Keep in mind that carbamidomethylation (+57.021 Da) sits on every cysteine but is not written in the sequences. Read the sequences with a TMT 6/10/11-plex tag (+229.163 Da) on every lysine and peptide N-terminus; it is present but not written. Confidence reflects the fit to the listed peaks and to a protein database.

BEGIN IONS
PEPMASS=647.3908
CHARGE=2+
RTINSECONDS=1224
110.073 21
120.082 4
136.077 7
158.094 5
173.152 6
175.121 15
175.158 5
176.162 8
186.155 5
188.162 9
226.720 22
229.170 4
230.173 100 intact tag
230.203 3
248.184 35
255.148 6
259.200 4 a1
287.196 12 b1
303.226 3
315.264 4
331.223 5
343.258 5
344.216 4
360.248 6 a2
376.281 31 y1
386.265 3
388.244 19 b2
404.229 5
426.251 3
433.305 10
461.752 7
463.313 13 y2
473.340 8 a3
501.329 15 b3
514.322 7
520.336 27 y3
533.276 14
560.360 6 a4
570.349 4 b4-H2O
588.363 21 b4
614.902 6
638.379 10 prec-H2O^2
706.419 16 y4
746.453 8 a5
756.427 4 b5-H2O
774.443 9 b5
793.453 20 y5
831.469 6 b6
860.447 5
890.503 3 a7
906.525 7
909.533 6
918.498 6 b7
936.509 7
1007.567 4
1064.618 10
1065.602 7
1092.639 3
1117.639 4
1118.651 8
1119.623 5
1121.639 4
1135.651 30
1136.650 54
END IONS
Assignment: GTLSWGSK
Probability correct: 99%
Modified residues: only the fixed ones; Formula: C53[13C]8H98N12[15N]2O16; Theoretical neutral mass: 1292.7494 Da; Precursor error: +13.6 ppm; Intensity explained: 48%; Cleavages seen: 7 of 7

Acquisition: Source organism: Arabidopsis thaliana. The sample: material: whole seedlings. Digestion was done with trypsin. Instrument and fragmentation method: Q Exactive, HCD.